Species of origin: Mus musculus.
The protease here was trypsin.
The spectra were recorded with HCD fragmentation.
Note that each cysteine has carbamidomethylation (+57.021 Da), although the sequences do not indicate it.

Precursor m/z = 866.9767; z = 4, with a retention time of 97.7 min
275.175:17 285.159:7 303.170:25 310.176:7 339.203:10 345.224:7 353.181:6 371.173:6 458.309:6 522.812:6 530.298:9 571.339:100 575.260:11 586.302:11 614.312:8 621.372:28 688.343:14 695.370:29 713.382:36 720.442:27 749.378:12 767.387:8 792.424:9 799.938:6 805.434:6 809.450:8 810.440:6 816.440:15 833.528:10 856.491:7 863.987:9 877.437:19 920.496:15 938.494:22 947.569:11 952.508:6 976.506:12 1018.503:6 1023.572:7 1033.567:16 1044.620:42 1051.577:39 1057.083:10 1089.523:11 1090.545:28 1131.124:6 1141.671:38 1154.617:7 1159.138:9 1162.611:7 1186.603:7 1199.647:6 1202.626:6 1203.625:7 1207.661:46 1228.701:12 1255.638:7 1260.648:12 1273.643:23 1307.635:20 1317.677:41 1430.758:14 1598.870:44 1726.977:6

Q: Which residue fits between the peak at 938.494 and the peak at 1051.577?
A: The separation is 113.083, consistent with leucine or isoleucine (L/I) at residue mass 113.084.

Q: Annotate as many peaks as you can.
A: 339.203: internal-PQL | 345.224: y3 | 353.181: b3-H2O | 371.173: internal-PCL | 458.309: y4 | 522.812: y9 2+ | 571.339: y10 2+ | 575.260: internal-PGFSW | 614.312: b5 | 621.372: y5 | 688.343: internal-PGFSWI | 695.370: b6-H2O | 713.382: b6 | 720.442: y6 | 792.424: b7-H2O | 799.938: y14 2+ | 805.434: y21 3+ | 810.440: b7 | 833.528: y7 | 863.987: y15 2+ | 938.494: b8 | 947.569: y8 | 1033.567: b9-H2O | 1044.620: y9 | 1051.577: b9 | 1057.083: y18 2+ | 1141.671: y10 | 1159.138: y20 2+ | 1162.611: b20 2+ | 1202.626: b21-NH3 2+ | 1207.661: y21 2+ | 1228.701: y11 | 1598.870: y14 | 1726.977: y15

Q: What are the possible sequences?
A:
1) ELQDKVPQLPGFSWIKPCLSPPNIVYIGLR - 0.99

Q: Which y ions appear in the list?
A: y3, y4, y5, y6, y7, y8, y9, y10, y11, y14, y15, y18, y20 and y21.

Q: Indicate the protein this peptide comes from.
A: Arginase-2, mitochondrial (Arg2, O08691), residues 170 to 199.

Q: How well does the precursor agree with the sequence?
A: Against the calculated m/z of 866.9745, the error is +2.5 ppm.